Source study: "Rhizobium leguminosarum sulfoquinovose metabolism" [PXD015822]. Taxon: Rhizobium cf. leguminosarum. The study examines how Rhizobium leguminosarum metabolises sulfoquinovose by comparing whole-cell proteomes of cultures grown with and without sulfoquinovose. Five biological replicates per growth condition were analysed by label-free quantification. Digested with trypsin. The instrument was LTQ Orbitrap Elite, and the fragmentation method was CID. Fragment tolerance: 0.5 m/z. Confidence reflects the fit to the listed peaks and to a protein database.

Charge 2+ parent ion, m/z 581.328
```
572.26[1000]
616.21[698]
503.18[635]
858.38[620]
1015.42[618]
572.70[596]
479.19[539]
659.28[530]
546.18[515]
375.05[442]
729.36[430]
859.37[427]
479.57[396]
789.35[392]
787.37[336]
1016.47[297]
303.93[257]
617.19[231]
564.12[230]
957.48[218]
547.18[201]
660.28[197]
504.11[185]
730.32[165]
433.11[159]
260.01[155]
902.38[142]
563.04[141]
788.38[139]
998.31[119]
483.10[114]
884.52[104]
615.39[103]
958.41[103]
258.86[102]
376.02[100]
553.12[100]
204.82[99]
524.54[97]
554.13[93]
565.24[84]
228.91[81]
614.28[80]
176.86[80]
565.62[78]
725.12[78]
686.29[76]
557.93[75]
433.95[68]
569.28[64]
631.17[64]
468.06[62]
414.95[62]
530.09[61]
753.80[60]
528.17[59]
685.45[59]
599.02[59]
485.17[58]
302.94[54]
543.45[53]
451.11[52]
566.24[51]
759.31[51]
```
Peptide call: GFVELLQDLK
Estimated confidence: 99%
PTMs: none | Monoisotopic mass: 1160.6441 Da
Identified fragments: 260.01 = y2, 375.05 = y3, 503.18 = y4, 616.21 = y5, 729.36 = y6, 858.38 = y7, 957.48 = y8, 479.19 = y8(2+), 303.93 = b3, 433.11 = b4, 546.18 = b5, 659.28 = b6, 787.37 = b7, 902.38 = b8, 1015.42 = b9, 485.17 = y4-18, 414.95 = b4-18, 528.17 = b5-18, 176.86 = a2, 759.31 = a7, 572.26 = parent-18(2+), 376.02 = y3 iso1, 504.11 = y4 iso1, 547.18 = b5 iso1, 617.19 = y5 iso1, 660.28 = b6 iso1, 730.32 = y6 iso1, 788.38 = b7 iso1, 859.37 = y7 iso1, 958.41 = y8 iso1, 1016.47 = b9 iso1